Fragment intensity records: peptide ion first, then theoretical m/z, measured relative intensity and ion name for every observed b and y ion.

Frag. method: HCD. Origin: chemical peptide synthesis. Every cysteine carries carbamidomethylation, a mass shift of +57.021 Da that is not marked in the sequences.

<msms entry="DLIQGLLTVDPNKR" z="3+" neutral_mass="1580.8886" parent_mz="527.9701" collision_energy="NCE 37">
<peaks>
  <Peak moz="175.119" i="110" annotation="y1"/>
  <Peak moz="229.118" i="330" annotation="b2"/>
  <Peak moz="257.658" i="40" annotation="y4++"/>
  <Peak moz="303.214" i="20" annotation="y2"/>
  <Peak moz="315.172" i="30" annotation="y5++"/>
  <Peak moz="342.202" i="40" annotation="b3"/>
  <Peak moz="364.706" i="20" annotation="y6++"/>
  <Peak moz="415.230" i="90" annotation="y7++"/>
  <Peak moz="417.257" i="20" annotation="y3"/>
  <Peak moz="471.772" i="90" annotation="y8++"/>
  <Peak moz="514.310" i="999" annotation="y4"/>
  <Peak moz="528.314" i="20" annotation="y9++"/>
  <Peak moz="556.825" i="80" annotation="y10++"/>
  <Peak moz="620.854" i="40" annotation="y11++"/>
  <Peak moz="629.337" i="180" annotation="y5"/>
  <Peak moz="677.396" i="20" annotation="y12++"/>
  <Peak moz="728.405" i="170" annotation="y6"/>
  <Peak moz="829.453" i="320" annotation="y7"/>
  <Peak moz="942.537" i="170" annotation="y8"/>
  <Peak moz="1055.621" i="30" annotation="y9"/>
  <Peak moz="1112.642" i="90" annotation="y10"/>
</peaks>
</msms>

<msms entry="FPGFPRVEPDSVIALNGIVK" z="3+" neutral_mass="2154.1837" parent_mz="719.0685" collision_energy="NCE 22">
<peaks>
  <Peak moz="147.113" i="90" annotation="y1"/>
  <Peak moz="245.128" i="170" annotation="b2"/>
  <Peak moz="246.181" i="70" annotation="y2"/>
  <Peak moz="302.150" i="60" annotation="b3"/>
  <Peak moz="414.271" i="240" annotation="y8++"/>
  <Peak moz="416.287" i="50" annotation="y4"/>
  <Peak moz="449.218" i="210" annotation="b4"/>
  <Peak moz="463.805" i="50" annotation="y9++"/>
  <Peak moz="465.745" i="110" annotation="b8++"/>
  <Peak moz="507.321" i="20" annotation="y10++"/>
  <Peak moz="530.330" i="180" annotation="y5"/>
  <Peak moz="571.785" i="210" annotation="b10++"/>
  <Peak moz="613.361" i="160" annotation="y12++"/>
  <Peak moz="615.301" i="220" annotation="b11++"/>
  <Peak moz="643.414" i="460" annotation="y6"/>
  <Peak moz="664.835" i="999" annotation="b12++"/>
  <Peak moz="714.451" i="949" annotation="y7"/>
  <Peak moz="721.377" i="669" annotation="b13++"/>
  <Peak moz="756.896" i="440" annotation="b14++"/>
  <Peak moz="813.438" i="90" annotation="b15++"/>
  <Peak moz="827.535" i="689" annotation="y8"/>
  <Peak moz="853.994" i="480" annotation="y16++"/>
  <Peak moz="870.459" i="40" annotation="b16++"/>
  <Peak moz="898.970" i="60" annotation="b17++"/>
  <Peak moz="926.603" i="50" annotation="y9"/>
  <Peak moz="930.483" i="120" annotation="b8"/>
  <Peak moz="955.512" i="50" annotation="b18++"/>
  <Peak moz="956.039" i="589" annotation="y18++"/>
  <Peak moz="1004.565" i="100" annotation="y19++"/>
  <Peak moz="1005.046" i="170" annotation="b19++"/>
  <Peak moz="1013.635" i="70" annotation="y10"/>
  <Peak moz="1128.662" i="20" annotation="y11"/>
  <Peak moz="1142.563" i="20" annotation="b10"/>
  <Peak moz="1225.715" i="40" annotation="y12"/>
  <Peak moz="1229.595" i="40" annotation="b11"/>
  <Peak moz="1328.663" i="150" annotation="b12"/>
</peaks>
</msms>

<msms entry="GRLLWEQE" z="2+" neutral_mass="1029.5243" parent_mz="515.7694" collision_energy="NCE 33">
<peaks>
  <Peak moz="148.060" i="390" annotation="y1"/>
  <Peak moz="214.130" i="110" annotation="b2"/>
  <Peak moz="276.119" i="120" annotation="y2"/>
  <Peak moz="313.692" i="50" annotation="b5++"/>
  <Peak moz="327.214" i="90" annotation="b3"/>
  <Peak moz="378.214" i="60" annotation="b6++"/>
  <Peak moz="440.298" i="619" annotation="b4"/>
  <Peak moz="442.243" i="20" annotation="b7++"/>
  <Peak moz="626.377" i="959" annotation="b5"/>
  <Peak moz="755.420" i="999" annotation="b6"/>
  <Peak moz="883.478" i="260" annotation="b7"/>
</peaks>
</msms>

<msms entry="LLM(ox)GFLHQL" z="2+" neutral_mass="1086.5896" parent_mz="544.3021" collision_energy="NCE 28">
<peaks>
  <Peak moz="132.102" i="120" annotation="y1"/>
  <Peak moz="227.175" i="470" annotation="b2"/>
  <Peak moz="260.160" i="80" annotation="y2"/>
  <Peak moz="374.211" i="180" annotation="b3"/>
  <Peak moz="397.219" i="310" annotation="y3"/>
  <Peak moz="414.725" i="10" annotation="b7++"/>
  <Peak moz="431.218" i="360" annotation="y7++"/>
  <Peak moz="478.755" i="70" annotation="b8++"/>
  <Peak moz="487.760" i="400" annotation="y8++"/>
  <Peak moz="510.303" i="170" annotation="y4"/>
  <Peak moz="578.301" i="40" annotation="b5"/>
  <Peak moz="657.372" i="90" annotation="y5"/>
  <Peak moz="691.385" i="20" annotation="b6"/>
  <Peak moz="714.393" i="799" annotation="y6"/>
  <Peak moz="828.444" i="70" annotation="b7"/>
  <Peak moz="861.429" i="999" annotation="y7"/>
  <Peak moz="956.502" i="110" annotation="b8"/>
  <Peak moz="974.513" i="150" annotation="y8"/>
</peaks>
</msms>

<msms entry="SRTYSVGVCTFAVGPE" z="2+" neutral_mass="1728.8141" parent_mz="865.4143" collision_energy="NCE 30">
<peaks>
  <Peak moz="148.060" i="60" annotation="y1"/>
  <Peak moz="245.113" i="999" annotation="y2"/>
  <Peak moz="302.135" i="729" annotation="y3"/>
  <Peak moz="401.203" i="110" annotation="y4"/>
  <Peak moz="425.725" i="30" annotation="b8++"/>
  <Peak moz="472.240" i="40" annotation="y5"/>
  <Peak moz="508.251" i="40" annotation="b4"/>
  <Peak moz="595.283" i="40" annotation="b5"/>
  <Peak moz="665.316" i="20" annotation="b12++"/>
  <Peak moz="694.352" i="60" annotation="b6"/>
  <Peak moz="751.373" i="30" annotation="b7"/>
  <Peak moz="850.442" i="130" annotation="b8"/>
  <Peak moz="1010.472" i="50" annotation="b9"/>
  <Peak moz="1111.520" i="60" annotation="b10"/>
  <Peak moz="1258.589" i="70" annotation="b11"/>
  <Peak moz="1329.626" i="210" annotation="b12"/>
  <Peak moz="1428.694" i="270" annotation="b13"/>
  <Peak moz="1485.715" i="170" annotation="b14"/>
  <Peak moz="1486.688" i="190" annotation="y14"/>
</peaks>
</msms>

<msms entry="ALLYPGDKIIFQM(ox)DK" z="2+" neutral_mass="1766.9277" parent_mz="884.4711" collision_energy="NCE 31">
<peaks>
  <Peak moz="147.113" i="50" annotation="y1"/>
  <Peak moz="185.128" i="649" annotation="b2"/>
  <Peak moz="262.140" i="60" annotation="y2"/>
  <Peak moz="298.213" i="999" annotation="b3"/>
  <Peak moz="409.175" i="70" annotation="y3"/>
  <Peak moz="461.276" i="70" annotation="b4"/>
  <Peak moz="537.234" i="60" annotation="y4"/>
  <Peak moz="577.300" i="10" annotation="y9++"/>
  <Peak moz="605.810" i="10" annotation="y10++"/>
  <Peak moz="654.337" i="589" annotation="y11++"/>
  <Peak moz="684.302" i="190" annotation="y5"/>
  <Peak moz="735.869" i="280" annotation="y12++"/>
  <Peak moz="792.411" i="60" annotation="y13++"/>
  <Peak moz="797.386" i="140" annotation="y6"/>
  <Peak moz="848.953" i="10" annotation="y14++"/>
  <Peak moz="910.470" i="70" annotation="y7"/>
  <Peak moz="971.556" i="30" annotation="b9"/>
  <Peak moz="1038.565" i="60" annotation="y8"/>
  <Peak moz="1084.640" i="40" annotation="b10"/>
  <Peak moz="1153.592" i="20" annotation="y9"/>
  <Peak moz="1210.614" i="60" annotation="y10"/>
  <Peak moz="1231.708" i="10" annotation="b11"/>
  <Peak moz="1307.666" i="549" annotation="y11"/>
  <Peak moz="1470.730" i="60" annotation="y12"/>
  <Peak moz="1583.814" i="20" annotation="y13"/>
</peaks>
</msms>

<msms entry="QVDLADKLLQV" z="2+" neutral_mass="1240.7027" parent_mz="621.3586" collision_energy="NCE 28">
<peaks>
  <Peak moz="118.086" i="200" annotation="y1"/>
  <Peak moz="228.134" i="928" annotation="b2"/>
  <Peak moz="246.145" i="428" annotation="y2"/>
  <Peak moz="343.161" i="157" annotation="b3"/>
  <Peak moz="359.229" i="86" annotation="y3"/>
  <Peak moz="527.282" i="128" annotation="b5"/>
  <Peak moz="715.435" i="457" annotation="y6"/>
  <Peak moz="786.472" i="814" annotation="y7"/>
  <Peak moz="883.488" i="128" annotation="b8"/>
  <Peak moz="899.556" i="171" annotation="y8"/>
  <Peak moz="996.572" i="342" annotation="b9"/>
  <Peak moz="1014.583" i="999" annotation="y9"/>
</peaks>
</msms>

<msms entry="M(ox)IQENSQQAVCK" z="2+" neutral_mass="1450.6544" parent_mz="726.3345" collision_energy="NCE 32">
<peaks>
  <Peak moz="147.113" i="130" annotation="y1"/>
  <Peak moz="261.127" i="320" annotation="b2"/>
  <Peak moz="307.143" i="999" annotation="y2"/>
  <Peak moz="389.185" i="400" annotation="b3"/>
  <Peak moz="406.212" i="320" annotation="y3"/>
  <Peak moz="477.249" i="360" annotation="y4"/>
  <Peak moz="518.228" i="80" annotation="b4"/>
  <Peak moz="596.275" i="30" annotation="y10++"/>
  <Peak moz="605.308" i="220" annotation="y5"/>
  <Peak moz="632.271" i="40" annotation="b5"/>
  <Peak moz="719.303" i="40" annotation="b6"/>
  <Peak moz="733.366" i="110" annotation="y6"/>
  <Peak moz="820.398" i="360" annotation="y7"/>
  <Peak moz="847.361" i="30" annotation="b7"/>
  <Peak moz="934.441" i="450" annotation="y8"/>
  <Peak moz="975.420" i="10" annotation="b8"/>
  <Peak moz="1046.457" i="140" annotation="b9"/>
  <Peak moz="1063.484" i="609" annotation="y9"/>
  <Peak moz="1191.542" i="559" annotation="y10"/>
  <Peak moz="1304.626" i="60" annotation="y11"/>
</peaks>
</msms>

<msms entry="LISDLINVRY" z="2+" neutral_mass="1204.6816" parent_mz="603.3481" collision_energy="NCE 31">
<peaks>
  <Peak moz="182.081" i="50" annotation="y1"/>
  <Peak moz="227.175" i="290" annotation="b2"/>
  <Peak moz="314.207" i="40" annotation="b3"/>
  <Peak moz="338.182" i="50" annotation="y2"/>
  <Peak moz="429.234" i="110" annotation="b4"/>
  <Peak moz="437.251" i="40" annotation="y3"/>
  <Peak moz="542.318" i="40" annotation="b5"/>
  <Peak moz="551.294" i="190" annotation="y4"/>
  <Peak moz="664.378" i="230" annotation="y5"/>
  <Peak moz="777.462" i="180" annotation="y6"/>
  <Peak moz="892.489" i="110" annotation="y7"/>
  <Peak moz="979.521" i="999" annotation="y8"/>
  <Peak moz="1092.605" i="50" annotation="y9"/>
</peaks>
</msms>

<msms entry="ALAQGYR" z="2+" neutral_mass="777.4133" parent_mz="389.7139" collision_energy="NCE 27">
<peaks>
  <Peak moz="175.119" i="70" annotation="y1"/>
  <Peak moz="185.128" i="300" annotation="b2"/>
  <Peak moz="256.166" i="40" annotation="b3"/>
  <Peak moz="262.135" i="30" annotation="y4++"/>
  <Peak moz="297.653" i="40" annotation="y5++"/>
  <Peak moz="354.195" i="20" annotation="y6++"/>
  <Peak moz="395.204" i="280" annotation="y3"/>
  <Peak moz="523.262" i="260" annotation="y4"/>
  <Peak moz="594.299" i="999" annotation="y5"/>
  <Peak moz="707.383" i="40" annotation="y6"/>
</peaks>
</msms>